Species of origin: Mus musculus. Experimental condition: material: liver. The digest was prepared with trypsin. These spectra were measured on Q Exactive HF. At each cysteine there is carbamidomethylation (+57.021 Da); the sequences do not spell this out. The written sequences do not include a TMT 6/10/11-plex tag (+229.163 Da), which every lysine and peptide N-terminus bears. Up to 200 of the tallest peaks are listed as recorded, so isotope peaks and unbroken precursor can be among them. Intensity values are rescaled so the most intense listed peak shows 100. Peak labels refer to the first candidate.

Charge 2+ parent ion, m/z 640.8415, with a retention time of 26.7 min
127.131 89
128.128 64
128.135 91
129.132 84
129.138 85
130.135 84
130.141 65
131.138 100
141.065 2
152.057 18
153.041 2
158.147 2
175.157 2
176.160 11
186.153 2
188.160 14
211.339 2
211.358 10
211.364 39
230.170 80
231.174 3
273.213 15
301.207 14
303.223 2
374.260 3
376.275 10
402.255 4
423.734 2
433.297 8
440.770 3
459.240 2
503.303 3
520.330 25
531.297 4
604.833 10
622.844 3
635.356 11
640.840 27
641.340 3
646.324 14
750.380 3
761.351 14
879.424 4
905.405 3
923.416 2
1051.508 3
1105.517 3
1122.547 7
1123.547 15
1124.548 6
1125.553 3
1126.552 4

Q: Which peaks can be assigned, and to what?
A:
* 127.131 = reporter ion
* 128.128 = reporter ion
* 128.135 = reporter ion
* 129.132 = reporter ion
* 129.138 = reporter ion
* 130.135 = reporter ion
* 130.141 = reporter ion
* 131.138 = reporter ion
* 230.170 = whole tag
* 231.174 = whole tag isotope
* 273.213 = a1
* 301.207 = b1
* 374.260 = a2
* 376.275 = y1
* 402.255 = b2
* 433.297 = y2
* 503.303 = a3
* 520.330 = y3
* 531.297 = b3
* 635.356 = y4
* 640.840 = precursor 2+
* 641.340 = precursor 2+ isotope
* 646.324 = b4
* 750.380 = y5
* 761.351 = b5
* 879.424 = y6
* 905.405 = b7

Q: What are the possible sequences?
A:
* ATEDDSGK 99%